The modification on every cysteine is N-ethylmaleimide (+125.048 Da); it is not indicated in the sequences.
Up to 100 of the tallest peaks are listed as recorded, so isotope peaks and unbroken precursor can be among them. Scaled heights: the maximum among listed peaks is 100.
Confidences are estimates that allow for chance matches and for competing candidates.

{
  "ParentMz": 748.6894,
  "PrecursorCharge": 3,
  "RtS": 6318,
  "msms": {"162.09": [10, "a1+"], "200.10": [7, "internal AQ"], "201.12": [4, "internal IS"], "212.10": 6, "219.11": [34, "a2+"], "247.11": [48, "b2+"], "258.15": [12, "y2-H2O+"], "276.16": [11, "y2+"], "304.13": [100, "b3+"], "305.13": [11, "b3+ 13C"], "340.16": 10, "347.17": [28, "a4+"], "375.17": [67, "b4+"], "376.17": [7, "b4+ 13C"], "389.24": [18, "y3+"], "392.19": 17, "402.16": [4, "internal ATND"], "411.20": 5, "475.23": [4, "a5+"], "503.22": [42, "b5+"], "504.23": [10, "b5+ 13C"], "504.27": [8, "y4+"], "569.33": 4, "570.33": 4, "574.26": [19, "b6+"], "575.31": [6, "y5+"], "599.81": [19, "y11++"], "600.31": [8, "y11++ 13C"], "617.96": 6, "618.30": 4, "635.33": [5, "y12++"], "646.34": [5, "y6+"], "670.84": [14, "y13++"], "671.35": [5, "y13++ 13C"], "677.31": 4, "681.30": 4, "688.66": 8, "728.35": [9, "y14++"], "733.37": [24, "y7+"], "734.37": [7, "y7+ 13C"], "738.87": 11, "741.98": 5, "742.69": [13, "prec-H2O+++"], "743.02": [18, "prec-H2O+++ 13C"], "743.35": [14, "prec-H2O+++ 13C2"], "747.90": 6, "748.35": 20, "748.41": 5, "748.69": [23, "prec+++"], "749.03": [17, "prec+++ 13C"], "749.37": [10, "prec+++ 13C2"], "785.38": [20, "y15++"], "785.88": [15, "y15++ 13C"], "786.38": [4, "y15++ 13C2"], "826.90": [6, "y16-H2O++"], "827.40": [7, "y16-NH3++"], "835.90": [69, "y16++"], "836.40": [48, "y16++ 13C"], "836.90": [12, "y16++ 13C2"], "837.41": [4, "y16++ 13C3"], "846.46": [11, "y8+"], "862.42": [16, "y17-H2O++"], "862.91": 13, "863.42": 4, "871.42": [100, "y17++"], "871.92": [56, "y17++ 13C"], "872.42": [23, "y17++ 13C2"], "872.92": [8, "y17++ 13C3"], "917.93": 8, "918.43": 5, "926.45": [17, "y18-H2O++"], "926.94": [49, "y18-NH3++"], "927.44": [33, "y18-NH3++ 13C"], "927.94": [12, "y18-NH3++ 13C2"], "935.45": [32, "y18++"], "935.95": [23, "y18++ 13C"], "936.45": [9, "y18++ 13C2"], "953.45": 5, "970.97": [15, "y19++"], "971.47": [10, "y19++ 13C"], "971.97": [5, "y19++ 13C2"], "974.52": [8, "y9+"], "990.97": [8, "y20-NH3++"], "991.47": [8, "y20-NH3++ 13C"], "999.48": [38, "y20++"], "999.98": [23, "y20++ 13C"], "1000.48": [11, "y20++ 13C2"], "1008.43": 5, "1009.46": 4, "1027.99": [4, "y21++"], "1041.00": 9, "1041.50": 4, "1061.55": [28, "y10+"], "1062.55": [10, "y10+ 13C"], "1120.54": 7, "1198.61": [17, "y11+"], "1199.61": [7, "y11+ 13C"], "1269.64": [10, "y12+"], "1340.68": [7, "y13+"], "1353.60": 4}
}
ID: [+26.0157]-YGGAQATNDAAHSQISAADLEK (prob. 90%)
Monoisotopic mass: 2243.0455 Da | Error: +0.4 ppm | Explained intensity: 88% | Observed mass: 2243.046 Da

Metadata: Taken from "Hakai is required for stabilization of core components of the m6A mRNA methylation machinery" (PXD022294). The sample is from Drosophila melanogaster. The digesting enzyme was trypsin. Fragment spectra were generated by HCD and measured on Q Exactive Plus.